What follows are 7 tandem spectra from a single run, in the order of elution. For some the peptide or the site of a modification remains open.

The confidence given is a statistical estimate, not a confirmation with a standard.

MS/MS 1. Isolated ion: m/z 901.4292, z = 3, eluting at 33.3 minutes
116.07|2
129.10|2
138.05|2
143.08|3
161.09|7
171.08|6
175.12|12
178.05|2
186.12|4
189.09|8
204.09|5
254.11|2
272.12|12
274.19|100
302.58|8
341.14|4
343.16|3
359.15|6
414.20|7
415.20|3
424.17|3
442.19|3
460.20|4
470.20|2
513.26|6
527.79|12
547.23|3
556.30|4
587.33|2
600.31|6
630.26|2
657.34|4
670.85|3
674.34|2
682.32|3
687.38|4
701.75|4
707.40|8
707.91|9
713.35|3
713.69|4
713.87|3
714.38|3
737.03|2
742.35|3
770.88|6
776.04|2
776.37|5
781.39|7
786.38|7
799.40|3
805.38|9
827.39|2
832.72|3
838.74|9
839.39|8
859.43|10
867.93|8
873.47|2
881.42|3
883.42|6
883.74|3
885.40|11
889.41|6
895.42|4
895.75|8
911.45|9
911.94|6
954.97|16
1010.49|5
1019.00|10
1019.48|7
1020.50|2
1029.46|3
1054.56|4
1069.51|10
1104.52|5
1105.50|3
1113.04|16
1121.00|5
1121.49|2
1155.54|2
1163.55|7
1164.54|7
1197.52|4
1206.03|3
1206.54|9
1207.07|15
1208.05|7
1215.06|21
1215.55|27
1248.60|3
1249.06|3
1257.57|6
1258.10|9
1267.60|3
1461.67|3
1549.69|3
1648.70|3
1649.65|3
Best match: STTSTSTQSSH(+57.02)NSGLDVAQRPGGDVR (prob. 0.70)
Interpreted peaks:
- a2, 161.09
- b2-H2O, 171.08
- y1, 175.12
- b2, 189.09
- b3-H2O, 272.12
- y2, 274.19
- b4-H2O, 359.15
- int(DVAQ), 414.20
- b5-H2O, 460.20
- y10^2, 527.79
- b6-H2O, 547.23
- y6, 600.31
- b12-NH3^2, 630.26
- y14^2, 713.87
- y14^2 13C, 714.38
- y15^2, 770.88
- y16-NH3^2, 859.43
- y16^2, 867.93
- precursor-H2O^3, 895.42
- precursor-NH3^3, 895.75
- y17^2, 911.45
- y18^2, 954.97
- y19-NH3^2, 1010.49
- y19^2, 1019.00
- y10, 1054.56
- y20^2, 1069.51
- y21-NH3^2, 1104.52
- y21^2, 1113.04
- y22^2, 1163.55
- b24-H2O^2, 1206.03
- b24-NH3^2, 1206.54
- y23^2, 1207.07
- b24^2, 1215.06
- y24-H2O^2, 1248.60
- b16, 1648.70

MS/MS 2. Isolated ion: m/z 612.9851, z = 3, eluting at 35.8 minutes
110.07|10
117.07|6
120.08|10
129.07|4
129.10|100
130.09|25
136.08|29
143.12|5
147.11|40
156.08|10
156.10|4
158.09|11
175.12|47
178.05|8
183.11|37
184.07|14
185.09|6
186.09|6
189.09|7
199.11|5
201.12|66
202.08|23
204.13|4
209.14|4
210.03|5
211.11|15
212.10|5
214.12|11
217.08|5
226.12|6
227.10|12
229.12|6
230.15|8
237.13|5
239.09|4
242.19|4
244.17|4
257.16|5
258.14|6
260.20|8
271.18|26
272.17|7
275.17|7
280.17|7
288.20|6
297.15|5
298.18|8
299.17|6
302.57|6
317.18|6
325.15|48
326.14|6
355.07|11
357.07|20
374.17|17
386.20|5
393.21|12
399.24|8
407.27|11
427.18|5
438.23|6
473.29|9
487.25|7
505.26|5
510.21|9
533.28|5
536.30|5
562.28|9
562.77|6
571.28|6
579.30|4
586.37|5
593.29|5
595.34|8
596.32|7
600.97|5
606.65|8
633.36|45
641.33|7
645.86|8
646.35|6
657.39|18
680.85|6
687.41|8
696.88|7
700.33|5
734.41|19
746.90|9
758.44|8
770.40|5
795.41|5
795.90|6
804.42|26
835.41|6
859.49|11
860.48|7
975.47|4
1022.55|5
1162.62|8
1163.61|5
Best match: EVDTTKGENKTPEFIK picked at isotope +1 (prob. 0.99)
Interpreted peaks:
- F immonium, 120.08
- y1-H2O, 129.10
- y1-NH3, 130.09
- y1, 147.11
- a2, 201.12
- y3^2, 204.13
- b2-H2O, 211.11
- b2, 229.12
- y2-H2O, 242.19
- y2, 260.20
- y5^2, 317.18
- b3-H2O, 326.14
- int(PEF), 374.17
- y3, 407.27
- b4-H2O, 427.18
- int(PEFI), 487.25
- y4, 536.30
- b11-H2O^2, 593.29
- precursor-H2O^3, 606.65
- y5, 633.36
- y11^2, 645.86
- y6, 734.41
- y13^2, 746.90
- y14-H2O^2, 795.41
- y14-NH3^2, 795.90
- y14^2, 804.42
- y10, 1162.62

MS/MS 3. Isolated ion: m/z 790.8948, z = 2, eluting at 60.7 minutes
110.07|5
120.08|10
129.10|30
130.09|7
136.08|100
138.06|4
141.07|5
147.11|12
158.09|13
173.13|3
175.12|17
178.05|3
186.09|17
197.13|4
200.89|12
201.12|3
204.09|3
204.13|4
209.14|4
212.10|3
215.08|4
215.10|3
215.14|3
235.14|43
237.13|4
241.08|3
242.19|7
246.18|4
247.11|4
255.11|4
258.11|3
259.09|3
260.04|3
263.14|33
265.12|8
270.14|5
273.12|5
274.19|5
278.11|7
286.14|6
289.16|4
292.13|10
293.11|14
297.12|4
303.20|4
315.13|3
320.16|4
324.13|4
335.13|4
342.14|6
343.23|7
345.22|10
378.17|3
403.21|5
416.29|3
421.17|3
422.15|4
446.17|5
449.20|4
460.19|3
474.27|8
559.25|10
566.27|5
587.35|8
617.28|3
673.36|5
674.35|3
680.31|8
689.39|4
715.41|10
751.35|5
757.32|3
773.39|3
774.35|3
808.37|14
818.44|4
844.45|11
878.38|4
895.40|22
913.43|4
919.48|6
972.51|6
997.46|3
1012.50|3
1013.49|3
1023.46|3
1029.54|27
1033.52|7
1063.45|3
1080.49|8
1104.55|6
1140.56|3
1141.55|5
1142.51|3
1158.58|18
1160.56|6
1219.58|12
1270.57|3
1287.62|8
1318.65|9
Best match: VYVDANTETD(+57.02)AVVK (prob. 0.70)
Interpreted peaks:
- y1-H2O, 129.10
- y1-NH3, 130.09
- Y immonium, 136.08
- y1, 147.11
- a2, 235.14
- y2, 246.18
- b2, 263.14
- int(VDA), 286.14
- int(YVD), 378.17
- y4, 416.29
- int(YVDA), 449.20
- y6, 689.39
- y8, 919.48
- y9, 1033.52
- y10, 1104.55
- y11, 1219.58
- y12, 1318.65

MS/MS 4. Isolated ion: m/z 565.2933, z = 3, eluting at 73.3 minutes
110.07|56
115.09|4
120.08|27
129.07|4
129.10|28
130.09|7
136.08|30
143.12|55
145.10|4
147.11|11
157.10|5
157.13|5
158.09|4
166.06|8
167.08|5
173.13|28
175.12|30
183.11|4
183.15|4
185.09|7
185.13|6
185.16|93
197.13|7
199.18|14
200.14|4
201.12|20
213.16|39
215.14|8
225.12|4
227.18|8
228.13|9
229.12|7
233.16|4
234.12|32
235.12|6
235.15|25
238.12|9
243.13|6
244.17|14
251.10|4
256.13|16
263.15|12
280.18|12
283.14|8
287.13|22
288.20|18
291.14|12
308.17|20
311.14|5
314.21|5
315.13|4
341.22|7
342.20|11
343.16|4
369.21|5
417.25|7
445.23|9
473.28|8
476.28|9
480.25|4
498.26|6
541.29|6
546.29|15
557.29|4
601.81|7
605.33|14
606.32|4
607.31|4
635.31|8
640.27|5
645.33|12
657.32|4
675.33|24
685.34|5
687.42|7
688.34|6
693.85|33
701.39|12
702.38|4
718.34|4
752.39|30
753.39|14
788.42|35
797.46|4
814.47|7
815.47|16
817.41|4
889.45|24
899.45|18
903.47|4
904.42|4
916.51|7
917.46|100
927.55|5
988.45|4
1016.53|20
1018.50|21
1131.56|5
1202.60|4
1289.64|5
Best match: LH(+57.02)PSALEHFETSLR (prob. 0.50) / (+57.02)-LHPSALEHFETSLR (prob. 0.20)
Interpreted peaks (first sequence):
- H immonium, 110.07
- F immonium, 120.08
- y1-NH3, 158.09
- y1, 175.12
- int(PSA-H2O), 238.12
- int(PSA), 256.13
- a2, 280.18
- y2, 288.20
- b2, 308.17
- int(PSAL), 369.21
- y7^2, 445.23
- y4, 476.28
- int(PSALE), 498.26
- y9-H2O^2, 557.29
- y10^2, 601.81
- y5, 605.33
- int(PSALEH), 635.31
- y11^2, 645.33
- y12-NH3^2, 685.34
- y12^2, 693.85
- y6, 752.39
- y7, 889.45
- y8, 1018.50
- y9, 1131.56
- y10, 1202.60
- y11, 1289.64

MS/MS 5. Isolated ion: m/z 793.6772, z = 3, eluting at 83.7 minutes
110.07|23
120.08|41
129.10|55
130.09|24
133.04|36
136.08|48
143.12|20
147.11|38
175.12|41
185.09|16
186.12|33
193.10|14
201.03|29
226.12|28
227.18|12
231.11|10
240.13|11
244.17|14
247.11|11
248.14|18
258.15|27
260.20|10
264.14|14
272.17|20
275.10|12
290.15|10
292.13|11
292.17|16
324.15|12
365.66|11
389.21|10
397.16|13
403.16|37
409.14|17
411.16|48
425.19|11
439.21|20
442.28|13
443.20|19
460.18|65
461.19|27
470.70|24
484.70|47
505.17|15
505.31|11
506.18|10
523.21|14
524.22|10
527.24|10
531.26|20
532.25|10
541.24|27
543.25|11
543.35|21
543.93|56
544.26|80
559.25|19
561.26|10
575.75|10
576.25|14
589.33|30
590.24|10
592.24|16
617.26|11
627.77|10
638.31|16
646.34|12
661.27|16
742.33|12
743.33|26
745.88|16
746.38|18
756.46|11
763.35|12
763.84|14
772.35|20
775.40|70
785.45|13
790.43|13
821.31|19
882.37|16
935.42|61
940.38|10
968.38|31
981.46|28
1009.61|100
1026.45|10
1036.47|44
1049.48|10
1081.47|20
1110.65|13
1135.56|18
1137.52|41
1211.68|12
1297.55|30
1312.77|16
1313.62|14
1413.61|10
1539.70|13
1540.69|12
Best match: HWHEAC(+57.02)FLC(+57.02)TTC(+57.02)GESLVDR picked at isotope +1 (prob. 0.99)
Interpreted peaks:
- H immonium, 110.07
- F immonium, 120.08
- C(cam) immonium, 133.04
- y1, 175.12
- y2, 290.15
- b2, 324.15
- y3, 389.21
- b6^2, 411.16
- b3-H2O, 443.20
- b7^2, 484.70
- b8^2, 541.24
- y5, 589.33
- b4, 590.24
- b5, 661.27
- y7, 775.40
- b6, 821.31
- y8, 935.42
- a7, 940.38
- b7, 968.38
- y9, 1036.47
- b8, 1081.47
- y10, 1137.52
- y11, 1297.55
- y13-H2O, 1539.70
- y13-NH3, 1540.69

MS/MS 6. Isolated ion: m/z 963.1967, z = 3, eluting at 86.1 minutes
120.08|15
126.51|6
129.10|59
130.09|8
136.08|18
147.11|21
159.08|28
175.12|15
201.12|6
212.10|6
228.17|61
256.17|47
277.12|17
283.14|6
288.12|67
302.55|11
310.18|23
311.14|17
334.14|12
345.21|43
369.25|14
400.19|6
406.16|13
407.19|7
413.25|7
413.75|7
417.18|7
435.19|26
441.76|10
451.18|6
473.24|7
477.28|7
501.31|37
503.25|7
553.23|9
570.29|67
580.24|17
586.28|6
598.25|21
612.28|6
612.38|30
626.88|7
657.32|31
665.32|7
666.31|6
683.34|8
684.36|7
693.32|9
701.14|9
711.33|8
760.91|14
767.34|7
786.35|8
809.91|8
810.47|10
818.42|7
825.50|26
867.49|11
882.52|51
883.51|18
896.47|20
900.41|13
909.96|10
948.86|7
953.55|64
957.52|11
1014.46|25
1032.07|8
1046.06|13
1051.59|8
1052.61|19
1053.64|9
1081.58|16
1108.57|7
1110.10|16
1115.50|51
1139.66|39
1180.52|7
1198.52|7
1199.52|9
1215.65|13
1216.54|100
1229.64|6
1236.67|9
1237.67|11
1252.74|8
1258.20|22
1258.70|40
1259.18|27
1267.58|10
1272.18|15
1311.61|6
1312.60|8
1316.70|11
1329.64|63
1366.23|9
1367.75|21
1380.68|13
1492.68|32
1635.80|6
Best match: (+57.02)-VVISRPTGPSGQGNLDISVAGPNIPTKR (prob. 0.80)
Interpreted peaks:
- a1, 129.10
- y1, 175.12
- a2, 228.17
- b2, 256.17
- b3, 369.25
- y7^2, 413.25
- y7^2 13C, 413.75
- y8^2, 441.76
- y9^2, 477.28
- y4, 501.31
- b5, 612.38
- y12^2, 626.88
- b15^2, 760.91
- b16-NH3^2, 809.91
- b16^2, 818.42
- y7, 825.50
- b8, 867.49
- y8, 882.52
- b18-NH3^2, 909.96
- y9, 953.55
- precursor-NH3^3, 957.52
- b21^2, 1032.07
- b10, 1051.59
- y10, 1052.61
- y22-NH3^2, 1081.58
- y11, 1139.66
- b12, 1236.67
- y12, 1252.74
- y26^2, 1316.70
- y27^2, 1366.23
- y13, 1367.75

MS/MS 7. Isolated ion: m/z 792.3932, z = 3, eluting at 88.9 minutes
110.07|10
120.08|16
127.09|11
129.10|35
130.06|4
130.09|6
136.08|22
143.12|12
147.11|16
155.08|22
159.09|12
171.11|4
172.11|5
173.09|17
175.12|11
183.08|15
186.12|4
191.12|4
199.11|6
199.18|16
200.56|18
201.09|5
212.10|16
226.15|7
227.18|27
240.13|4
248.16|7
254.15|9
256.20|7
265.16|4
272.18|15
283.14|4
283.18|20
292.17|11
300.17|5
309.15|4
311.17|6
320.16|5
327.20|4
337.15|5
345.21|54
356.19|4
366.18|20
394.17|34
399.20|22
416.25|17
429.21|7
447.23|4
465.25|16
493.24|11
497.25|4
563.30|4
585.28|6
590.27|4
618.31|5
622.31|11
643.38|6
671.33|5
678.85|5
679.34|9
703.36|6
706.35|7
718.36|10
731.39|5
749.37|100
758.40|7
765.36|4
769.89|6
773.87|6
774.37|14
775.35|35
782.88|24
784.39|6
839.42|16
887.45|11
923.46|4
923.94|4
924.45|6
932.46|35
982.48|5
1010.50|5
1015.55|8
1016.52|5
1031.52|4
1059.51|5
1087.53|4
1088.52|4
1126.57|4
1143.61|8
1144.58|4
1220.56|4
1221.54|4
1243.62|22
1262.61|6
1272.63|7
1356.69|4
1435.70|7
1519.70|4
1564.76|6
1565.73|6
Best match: EAGPGVWIEYEQKEDQVAPTK picked at isotope +1 (prob. 0.99)
Interpreted peaks:
- y1-H2O, 129.10
- y1-NH3, 130.09
- Y immonium, 136.08
- y1, 147.11
- W immonium, 159.09
- a2, 173.09
- b2-H2O, 183.08
- b2, 201.09
- int(GPG), 212.10
- y2, 248.16
- int(PGV), 254.15
- int(AGPG), 283.14
- int(GPGV), 311.17
- y3-H2O, 327.20
- b4-H2O, 337.15
- y3, 345.21
- b5-H2O, 394.17
- y4, 416.25
- int(WIE), 429.21
- b6-H2O, 493.24
- y10-H2O^2, 563.30
- y6, 643.38
- y18^3, 706.35
- y12^2, 718.36
- y7, 758.40
- y13-H2O^2, 773.87
- y13-NH3^2, 774.37
- y13^2, 782.88
- y14^2, 839.42
- y8, 887.45
- y15-H2O^2, 923.46
- y15-NH3^2, 923.94
- y15-NH3^2 13C, 924.45
- y15^2, 932.46
- y17^2, 1010.50
- y9, 1015.55
- y19^2, 1087.53
- y10-NH3, 1126.57
- y10, 1143.61
- y11, 1272.63
- y12, 1435.70
- y13, 1564.76

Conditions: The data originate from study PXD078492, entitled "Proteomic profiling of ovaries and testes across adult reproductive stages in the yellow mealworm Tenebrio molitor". The sample was obtained from Tenebrio molitor. Conditions of this sample: material: ovary; time: 1 days post-eclosion. The sample was digested using trypsin. Instrument used: Q Exactive HF. Fragmentation used: HCD.